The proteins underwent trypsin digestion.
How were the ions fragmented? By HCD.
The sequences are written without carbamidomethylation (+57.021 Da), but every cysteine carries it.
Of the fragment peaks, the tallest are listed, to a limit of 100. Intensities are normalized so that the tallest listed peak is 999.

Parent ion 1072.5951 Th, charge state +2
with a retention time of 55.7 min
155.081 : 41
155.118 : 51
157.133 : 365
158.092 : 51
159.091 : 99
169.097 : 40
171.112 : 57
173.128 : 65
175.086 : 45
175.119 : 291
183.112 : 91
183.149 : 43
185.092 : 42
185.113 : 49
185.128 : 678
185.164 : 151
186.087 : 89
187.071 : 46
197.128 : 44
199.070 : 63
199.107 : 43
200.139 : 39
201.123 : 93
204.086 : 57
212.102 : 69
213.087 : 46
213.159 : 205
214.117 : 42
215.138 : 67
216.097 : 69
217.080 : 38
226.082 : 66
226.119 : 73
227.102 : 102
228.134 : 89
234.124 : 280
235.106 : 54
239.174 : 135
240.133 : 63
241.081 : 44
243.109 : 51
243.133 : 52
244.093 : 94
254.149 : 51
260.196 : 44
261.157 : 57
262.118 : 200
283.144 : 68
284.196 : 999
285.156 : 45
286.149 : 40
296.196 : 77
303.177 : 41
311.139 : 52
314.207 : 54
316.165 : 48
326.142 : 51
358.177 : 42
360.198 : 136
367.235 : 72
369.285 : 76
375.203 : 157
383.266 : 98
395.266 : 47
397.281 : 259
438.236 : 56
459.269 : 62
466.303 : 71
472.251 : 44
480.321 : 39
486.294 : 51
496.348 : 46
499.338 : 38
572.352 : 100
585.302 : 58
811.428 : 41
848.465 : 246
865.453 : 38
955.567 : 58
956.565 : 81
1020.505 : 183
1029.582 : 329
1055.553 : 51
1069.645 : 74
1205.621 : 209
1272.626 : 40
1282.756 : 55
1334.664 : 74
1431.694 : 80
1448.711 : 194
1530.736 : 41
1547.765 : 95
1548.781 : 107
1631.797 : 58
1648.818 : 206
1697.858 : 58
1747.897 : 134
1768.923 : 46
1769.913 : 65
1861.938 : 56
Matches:
#1 AIVIVTVNEGKGDFELVGQR (0.90)
PTMs: none; Theoretical neutral mass: 2143.1637 Da; Error: +5.6 ppm; Backbone bonds with an ion: 15 of 19; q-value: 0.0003; Order not fixed by the main ion series: A1-I2, G10-K11, G12-D13, F14-E15
Annotation: 175.12 -> y1, 303.18 -> y2, 360.20 -> y3, 459.27 -> y4, 572.35 -> y5, 848.47 -> y7, 1020.51 -> y9, 1205.62 -> y11, 1334.66 -> y12, 1448.71 -> y13, 1547.77 -> y14, 1648.82 -> y15, 1747.90 -> y16, 185.13 -> b2, 284.20 -> b3, 397.28 -> b4, 496.35 -> b5, 158.09 -> y1-NH3, 286.15 -> y2-NH3, 1431.69 -> y13-NH3, 1530.74 -> y14-NH3, 1631.80 -> y15-NH3, 865.45 -> y16-H2O++, 157.13 -> a2, 369.29 -> a4, 173.13 -> int(VT-CO), 183.11 -> int(VT-H2O), 185.16 -> int(IV-CO), 186.09 -> int(GQ), 187.07 -> int(EG), 201.12 -> int(VT), 213.16 -> int(IV), 214.12 -> int(VN), 215.14 -> int(EL-CO), 216.10 -> int(NE-CO), 226.08 -> int(NE-H2O), 243.13 -> int(EL), 244.09 -> int(NE), 285.16 -> int(VGQ), 296.20 -> int(IVT-H2O), 314.21 -> int(IVT)